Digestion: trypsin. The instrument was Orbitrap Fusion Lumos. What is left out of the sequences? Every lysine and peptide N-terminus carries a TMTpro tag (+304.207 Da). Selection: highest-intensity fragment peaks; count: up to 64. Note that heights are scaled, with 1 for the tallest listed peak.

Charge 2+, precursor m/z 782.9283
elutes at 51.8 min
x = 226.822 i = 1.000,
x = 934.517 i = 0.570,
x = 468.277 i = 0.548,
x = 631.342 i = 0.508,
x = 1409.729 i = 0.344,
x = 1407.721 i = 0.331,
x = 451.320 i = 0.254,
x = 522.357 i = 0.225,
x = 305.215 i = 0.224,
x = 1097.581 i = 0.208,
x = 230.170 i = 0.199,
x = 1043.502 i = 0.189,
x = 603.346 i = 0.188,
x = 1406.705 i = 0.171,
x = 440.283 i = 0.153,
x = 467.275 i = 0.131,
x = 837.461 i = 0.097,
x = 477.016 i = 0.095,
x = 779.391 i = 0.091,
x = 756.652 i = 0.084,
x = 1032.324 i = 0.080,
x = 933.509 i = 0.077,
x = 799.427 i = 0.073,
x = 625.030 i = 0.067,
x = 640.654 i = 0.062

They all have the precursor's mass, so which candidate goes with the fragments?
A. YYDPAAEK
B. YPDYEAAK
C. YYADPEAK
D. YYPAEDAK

D. Tally of matched b and y ions: 5 for A, 5 for B, 7 for C and 9 for D.

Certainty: 99%
Fragment assignments: 305.22 [tag ion] | 440.28 [a1+] | 451.32 [y1+] | 468.28 [b1+] | 522.36 [y2+] | 603.35 [a2+] | 631.34 [b2+] | 799.43 [b4+] | 837.46 [y5+] | 934.52 [y6+] | 1043.50 [b6+] | 1097.58 [y7+]